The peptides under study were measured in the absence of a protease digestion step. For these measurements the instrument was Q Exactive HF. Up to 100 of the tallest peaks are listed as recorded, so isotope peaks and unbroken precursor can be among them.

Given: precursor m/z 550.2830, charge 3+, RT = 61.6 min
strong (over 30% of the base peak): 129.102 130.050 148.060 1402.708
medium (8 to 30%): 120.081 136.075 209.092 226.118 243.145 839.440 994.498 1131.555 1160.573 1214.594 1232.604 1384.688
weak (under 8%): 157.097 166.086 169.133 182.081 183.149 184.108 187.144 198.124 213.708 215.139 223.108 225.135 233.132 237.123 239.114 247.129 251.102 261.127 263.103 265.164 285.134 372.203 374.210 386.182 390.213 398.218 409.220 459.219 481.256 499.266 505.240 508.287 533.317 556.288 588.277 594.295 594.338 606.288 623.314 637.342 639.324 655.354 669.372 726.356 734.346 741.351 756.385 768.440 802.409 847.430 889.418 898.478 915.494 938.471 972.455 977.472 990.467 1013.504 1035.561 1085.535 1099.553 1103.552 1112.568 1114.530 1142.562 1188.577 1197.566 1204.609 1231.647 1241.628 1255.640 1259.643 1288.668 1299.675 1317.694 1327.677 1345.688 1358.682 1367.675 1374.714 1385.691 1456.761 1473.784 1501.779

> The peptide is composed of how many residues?
The peptide has 14 residues.

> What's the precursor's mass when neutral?
Applying (m/z − 1.00728) × 3 yields 1647.827 Da.

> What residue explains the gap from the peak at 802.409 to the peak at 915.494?
A residue mass of 113.084, that of leucine or isoleucine (L/I), matches the observed gap of 113.085.

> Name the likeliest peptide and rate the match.
NKFDTQLFHTIGVE - near certain, 99%

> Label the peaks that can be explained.
120.081 (immonium F); 129.102 (internal GV-CO); 130.050 (y1-H2O); 148.060 (y1); 157.097 (internal GV); 187.144 (internal TI-CO); 215.139 (internal TI); 225.135 (b2-H2O); 226.118 (b2-NH3); 239.114 (internal HT); 243.145 (b2); 247.129 (y2); 263.103 (internal FD); 285.134 (internal FH); 372.203 (b3-H2O); 386.182 (internal FHT); 390.213 (b3); 398.218 (internal LFH); 409.220 (internal HTIG); 499.266 (internal LFHT); 505.240 (b4); 588.277 (b5-H2O); 606.288 (b5); 734.346 (b6); 802.409 (y7); 847.430 (b7); 915.494 (y8); 977.472 (b8-NH3); 994.498 (b8); 1114.530 (b9-NH3); 1131.555 (b9); 1204.609 (a10); 1214.594 (b10-H2O); 1232.604 (b10); 1317.694 (a11); 1327.677 (b11-H2O); 1345.688 (b11); 1374.714 (a12); 1384.688 (b12-H2O); 1385.691 (b12-H2O isotope); 1402.708 (b12); 1473.784 (a13); 1501.779 (b13)

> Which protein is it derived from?
Ras-related protein Rab-9A (RAB9A, P51151, Homo sapiens), residues 30 to 43.

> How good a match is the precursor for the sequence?
Error +0.9 ppm vs. calculated m/z 550.2825.

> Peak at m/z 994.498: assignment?
At m/z 994.498: b8, corresponding to the first 8 residues (NKFDTQLF), charge 1+.